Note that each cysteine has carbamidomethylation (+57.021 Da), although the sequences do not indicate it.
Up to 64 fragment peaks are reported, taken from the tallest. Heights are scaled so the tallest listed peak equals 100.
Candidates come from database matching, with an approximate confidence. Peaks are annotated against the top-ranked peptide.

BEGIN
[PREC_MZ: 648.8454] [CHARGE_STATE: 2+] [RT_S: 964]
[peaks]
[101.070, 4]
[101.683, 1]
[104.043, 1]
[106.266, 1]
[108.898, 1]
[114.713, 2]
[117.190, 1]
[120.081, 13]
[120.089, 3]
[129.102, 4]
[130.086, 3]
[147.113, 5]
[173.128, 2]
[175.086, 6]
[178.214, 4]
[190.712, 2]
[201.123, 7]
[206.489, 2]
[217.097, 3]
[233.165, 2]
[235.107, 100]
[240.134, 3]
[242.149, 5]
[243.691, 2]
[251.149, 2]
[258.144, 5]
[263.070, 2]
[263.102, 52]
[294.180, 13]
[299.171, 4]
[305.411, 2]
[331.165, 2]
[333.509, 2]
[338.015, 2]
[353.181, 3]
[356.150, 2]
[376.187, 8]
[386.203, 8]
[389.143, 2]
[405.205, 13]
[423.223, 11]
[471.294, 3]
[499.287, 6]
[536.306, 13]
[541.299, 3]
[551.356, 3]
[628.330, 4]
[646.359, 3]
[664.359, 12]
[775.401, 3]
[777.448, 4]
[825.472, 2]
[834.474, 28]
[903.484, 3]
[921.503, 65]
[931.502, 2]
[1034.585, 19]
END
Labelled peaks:
101.070	immonium Q
120.081	immonium F
129.102	y(1)-H2O
130.086	y(1)-NH3
147.113	y(1)
173.128	int LS-CO
201.123	int LS
235.107	a(2)
240.134	int LSG-H2O
242.149	int IQ
258.144	int LSG
263.102	b(2)
294.180	y(2)
299.171	int GIQ
376.187	b(3)
386.203	int SGIQ
423.223	y(3)
536.306	y(4)
646.359	y(5)-H2O
664.359	y(5)
777.448	y(6)
834.474	y(7)
903.484	y(8)-H2O
921.503	y(8)
1034.585	y(9)
Rank 1: DFLSGIQIEFK 99%
PTMs: none | Molecular formula: C61H93N13O18 | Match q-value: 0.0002 | Measured neutral mass: 1295.676 Da

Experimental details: Sample details: material: cells. Proteins were digested with trypsin. MS used: Orbitrap Fusion Lumos.